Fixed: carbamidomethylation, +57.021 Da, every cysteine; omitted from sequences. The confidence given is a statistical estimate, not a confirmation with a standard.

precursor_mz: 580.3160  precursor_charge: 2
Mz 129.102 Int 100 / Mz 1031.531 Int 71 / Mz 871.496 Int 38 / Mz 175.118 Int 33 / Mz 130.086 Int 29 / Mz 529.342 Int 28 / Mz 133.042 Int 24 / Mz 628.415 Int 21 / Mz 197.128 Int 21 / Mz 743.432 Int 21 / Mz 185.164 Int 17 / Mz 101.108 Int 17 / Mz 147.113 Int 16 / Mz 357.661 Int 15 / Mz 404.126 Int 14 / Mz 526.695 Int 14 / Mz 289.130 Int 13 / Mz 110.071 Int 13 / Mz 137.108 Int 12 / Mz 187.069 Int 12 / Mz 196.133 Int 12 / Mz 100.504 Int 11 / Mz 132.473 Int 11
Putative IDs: {"KCQDVIVAAR": "99%"}
Formula: C48H86N16O15S; Precursor mass error: -0.4 ppm; Explained intensity: 47%; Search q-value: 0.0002; Taxon: Homo sapiens; Measured neutral mass: 1158.617 Da; Residues the ladder does not order: I6-A9
Peak labels:
Mz 129.102 Int 100 (unassigned) / Mz 1031.531 Int 71 (y9) / Mz 871.496 Int 38 (y8) / Mz 175.118 Int 33 (y1) / Mz 130.086 Int 29 (unassigned) / Mz 529.342 Int 28 (y5) / Mz 133.042 Int 24 (imm(C(cam))) / Mz 628.415 Int 21 (y6) / Mz 197.128 Int 21 (unassigned) / Mz 743.432 Int 21 (y7) / Mz 185.164 Int 17 (unassigned) / Mz 101.108 Int 17 (a1) / Mz 147.113 Int 16 (unassigned) / Mz 357.661 Int 15 (unassigned) / Mz 404.126 Int 14 (unassigned) / Mz 526.695 Int 14 (unassigned) / Mz 289.130 Int 13 (b2) / Mz 110.071 Int 13 (unassigned) / Mz 137.108 Int 12 (unassigned) / Mz 187.069 Int 12 (unassigned) / Mz 196.133 Int 12 (unassigned) / Mz 100.504 Int 11 (unassigned) / Mz 132.473 Int 11 (unassigned)

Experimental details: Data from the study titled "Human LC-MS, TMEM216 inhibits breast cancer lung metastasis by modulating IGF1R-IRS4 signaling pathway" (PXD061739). This one is from Homo sapiens. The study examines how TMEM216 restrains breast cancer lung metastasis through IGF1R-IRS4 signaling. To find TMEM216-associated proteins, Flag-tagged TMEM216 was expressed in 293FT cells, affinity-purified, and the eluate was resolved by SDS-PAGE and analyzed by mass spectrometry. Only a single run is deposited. Recorded for this sample: strain: 293FT; material: cells; genotype: Flag-TMEM216 expression; treatment: Flag pull-down, bait TMEM216; extract: anti-Flag affinity eluate, SDS-PAGE gel band. Peptides were produced with trypsin as the protease. Instrument used: Q Exactive. Fragmentation used: HCD.